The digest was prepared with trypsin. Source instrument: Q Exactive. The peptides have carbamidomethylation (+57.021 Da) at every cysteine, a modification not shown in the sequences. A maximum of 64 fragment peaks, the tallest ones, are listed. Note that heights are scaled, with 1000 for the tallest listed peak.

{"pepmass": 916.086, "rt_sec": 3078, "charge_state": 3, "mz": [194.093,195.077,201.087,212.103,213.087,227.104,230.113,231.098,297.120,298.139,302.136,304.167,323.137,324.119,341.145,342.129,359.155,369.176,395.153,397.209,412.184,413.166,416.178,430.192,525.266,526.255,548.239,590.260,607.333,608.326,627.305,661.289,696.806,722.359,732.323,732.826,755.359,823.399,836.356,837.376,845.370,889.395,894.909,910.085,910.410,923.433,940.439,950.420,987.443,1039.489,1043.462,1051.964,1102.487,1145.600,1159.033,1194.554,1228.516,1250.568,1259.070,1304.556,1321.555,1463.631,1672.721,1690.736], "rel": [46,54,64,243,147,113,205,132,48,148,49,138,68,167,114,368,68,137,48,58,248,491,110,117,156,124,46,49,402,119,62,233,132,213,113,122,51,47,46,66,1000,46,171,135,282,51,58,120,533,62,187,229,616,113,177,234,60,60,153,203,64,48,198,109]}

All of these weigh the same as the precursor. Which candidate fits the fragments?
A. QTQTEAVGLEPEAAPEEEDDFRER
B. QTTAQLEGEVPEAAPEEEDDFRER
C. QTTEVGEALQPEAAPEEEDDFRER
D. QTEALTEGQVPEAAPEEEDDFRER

Candidate D.

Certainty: 99%
Marked peaks: y14^2 at 845.370, y19^2 at 1102.487, y17^2 at 987.443, b4-NH3 at 413.166, y4 at 607.333, b3-NH3 at 342.129, precursor-NH3^3 at 910.410, b4-H2O at 412.184, b2-H2O at 212.103, y21^2 at 1194.554, y10^2 at 661.289, y18^2 at 1051.964, y5 at 722.359, b2 at 230.113, y10-NH3 at 1304.556, y14-NH3 at 1672.721, y18-NH3^2 at 1043.462, y20^2 at 1159.033, y15^2 at 894.909, b5-H2O at 525.266, y22^2 at 1259.070, PEA internal at 298.139, b2-NH3 at 213.087, y2 at 304.167, PEAA internal at 369.176, precursor-H2O^3 at 910.085, TE internal at 231.098, y11^2 at 696.806, b5-NH3 at 526.255, y12^2 isotope at 732.826, y16-NH3^2 at 950.420, b4 at 430.192, b3-H2O at 341.145, y12^2 at 732.323, PE internal at 227.104, TEGQ internal at 416.178, b3 at 359.155, y6 at 837.376, EA internal at 201.087, y10 at 1321.555, b10-H2O at 1039.489, b6-NH3 at 627.305, y22-NH3^2 at 1250.568, b9-H2O at 940.439, VPEA internal at 397.209, b7-H2O at 755.359, TEA internal at 302.136, y12 at 1463.631, y8^2 at 548.239, y14-H2O^2 at 836.356